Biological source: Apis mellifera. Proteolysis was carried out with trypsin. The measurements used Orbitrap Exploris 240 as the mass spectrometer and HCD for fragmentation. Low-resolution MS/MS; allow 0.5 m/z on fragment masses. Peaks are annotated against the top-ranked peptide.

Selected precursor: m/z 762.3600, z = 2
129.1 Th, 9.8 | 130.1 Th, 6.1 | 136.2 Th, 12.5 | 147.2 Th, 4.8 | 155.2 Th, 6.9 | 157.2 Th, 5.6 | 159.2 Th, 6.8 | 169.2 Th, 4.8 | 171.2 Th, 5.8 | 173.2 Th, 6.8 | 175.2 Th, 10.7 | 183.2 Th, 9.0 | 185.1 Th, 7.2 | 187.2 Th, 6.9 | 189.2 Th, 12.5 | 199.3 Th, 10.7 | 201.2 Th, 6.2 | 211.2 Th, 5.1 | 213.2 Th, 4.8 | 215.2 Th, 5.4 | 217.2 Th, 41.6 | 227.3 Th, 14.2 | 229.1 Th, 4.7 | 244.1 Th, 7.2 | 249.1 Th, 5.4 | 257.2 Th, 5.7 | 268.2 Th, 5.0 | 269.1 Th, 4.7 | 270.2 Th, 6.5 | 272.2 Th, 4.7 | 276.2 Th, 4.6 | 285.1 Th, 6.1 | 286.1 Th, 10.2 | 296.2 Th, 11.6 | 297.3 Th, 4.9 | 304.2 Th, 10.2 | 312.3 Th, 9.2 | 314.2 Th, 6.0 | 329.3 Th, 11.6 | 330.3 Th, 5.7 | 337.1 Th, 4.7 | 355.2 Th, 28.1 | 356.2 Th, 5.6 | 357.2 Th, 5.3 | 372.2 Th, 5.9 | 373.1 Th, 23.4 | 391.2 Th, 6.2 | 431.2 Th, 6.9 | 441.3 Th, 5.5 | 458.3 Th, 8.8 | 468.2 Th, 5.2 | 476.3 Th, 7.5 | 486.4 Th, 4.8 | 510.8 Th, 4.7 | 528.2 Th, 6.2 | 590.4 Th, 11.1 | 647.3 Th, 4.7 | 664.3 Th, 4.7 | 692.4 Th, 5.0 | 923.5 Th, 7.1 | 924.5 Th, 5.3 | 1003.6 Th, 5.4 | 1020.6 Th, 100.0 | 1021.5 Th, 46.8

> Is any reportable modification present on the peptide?
No, none.

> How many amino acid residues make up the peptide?
The peptide is 14 residues long.

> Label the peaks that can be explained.
175.2 y1, 329.3 y3, 590.4 y5, 923.5 y8, 1020.6 y9, 510.8 y9²⁺, 217.2 b2, 304.2 b3, 391.2 b4, 157.2 y1-H2O, 215.2 y2-NH3, 312.3 y3-NH3, 458.3 y4-H2O, 1003.6 y9-NH3, 199.3 b2-H2O, 286.1 b3-H2O, 373.1 b4-H2O, 486.4 b5-H2O, 189.2 a2, 276.2 a3, 924.5 y8 isotope, 1021.5 y9 isotope

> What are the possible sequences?
SESSIPGFENFPGR, 99%

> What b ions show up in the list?
b2, b3 and b4.

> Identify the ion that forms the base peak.
The ion y9 gives the peak at m/z 1020.6; it corresponds to the last 9 residues (PGFENFPGR), charge 1+.